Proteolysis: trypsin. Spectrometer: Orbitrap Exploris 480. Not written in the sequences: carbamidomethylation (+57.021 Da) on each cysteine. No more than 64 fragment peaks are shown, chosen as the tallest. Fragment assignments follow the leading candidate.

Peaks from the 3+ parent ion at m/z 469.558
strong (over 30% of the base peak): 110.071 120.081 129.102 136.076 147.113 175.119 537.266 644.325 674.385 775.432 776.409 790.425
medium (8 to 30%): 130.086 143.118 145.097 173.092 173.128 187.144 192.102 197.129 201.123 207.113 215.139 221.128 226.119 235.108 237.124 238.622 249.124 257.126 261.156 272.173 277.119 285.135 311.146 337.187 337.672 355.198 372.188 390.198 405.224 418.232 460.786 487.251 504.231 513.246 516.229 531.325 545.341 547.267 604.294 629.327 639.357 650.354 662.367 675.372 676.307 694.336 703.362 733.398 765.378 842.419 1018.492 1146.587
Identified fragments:
mz,ion
136.08,imm Y
110.07,imm H
129.10,y1-H2O
120.08,imm F
644.33,y6
147.11,y1
130.09,y1-NH3
418.23,y4
513.25,b4
547.27,y5
285.14,b2
257.13,b4(2+)
676.31,b5
Top candidate: HFVEYSPEAAEK - 0.99
Modified residues: none; Share of listed intensity explained: 35%; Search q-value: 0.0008; Neutral mass: 1405.652 Da; Termini: one end was not made by the enzyme